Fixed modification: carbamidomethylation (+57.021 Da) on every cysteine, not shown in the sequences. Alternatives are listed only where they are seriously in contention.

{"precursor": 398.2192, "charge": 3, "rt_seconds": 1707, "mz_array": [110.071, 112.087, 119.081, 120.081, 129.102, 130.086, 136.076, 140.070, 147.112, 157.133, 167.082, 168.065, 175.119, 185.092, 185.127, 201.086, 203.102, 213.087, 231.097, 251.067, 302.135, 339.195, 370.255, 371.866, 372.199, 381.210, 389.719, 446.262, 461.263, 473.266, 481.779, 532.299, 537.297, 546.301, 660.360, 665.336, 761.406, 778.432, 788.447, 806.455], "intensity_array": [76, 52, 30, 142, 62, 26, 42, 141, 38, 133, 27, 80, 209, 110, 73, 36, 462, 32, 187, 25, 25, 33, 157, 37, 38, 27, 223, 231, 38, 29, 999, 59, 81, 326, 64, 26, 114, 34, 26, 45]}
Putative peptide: TEALTQAFRR
Assignment confidence: very high
Lower-ranked matches: none found
Error: -0.2 ppm
Explained intensity: 79%
Fragment matches: 112.087 is R-NH3 immonium, 120.081 is F immonium, 157.133 is internal AL-CO, 175.119 is y1, 185.127 is internal AL, 201.086 is internal EA, 203.102 is a2, 213.087 is b2-H2O, 231.097 is b2, 302.135 is b3, 339.195 is y5++, 381.210 is y6-NH3++, 389.719 is y6++, 446.262 is y7++, 461.263 is y3-NH3, 473.266 is y8-NH3++, 481.779 is y8++, 532.299 is y4-NH3, 537.297 is y9-H2O++, 546.301 is y9++, 660.360 is y5-NH3, 761.406 is y6-NH3, 778.432 is y6

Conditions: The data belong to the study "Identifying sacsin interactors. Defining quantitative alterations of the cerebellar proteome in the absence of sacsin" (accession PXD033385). Species in the dataset: Homo sapiens and Mus musculus. Sample details: strain: C57BL/6; material: cerebellum; genotype: wild type; extract: whole tissue lysate (8 M urea); method: Orbitrap Exploris 480. The proteins were cleaved with trypsin. Note that fragmentation was by HCD.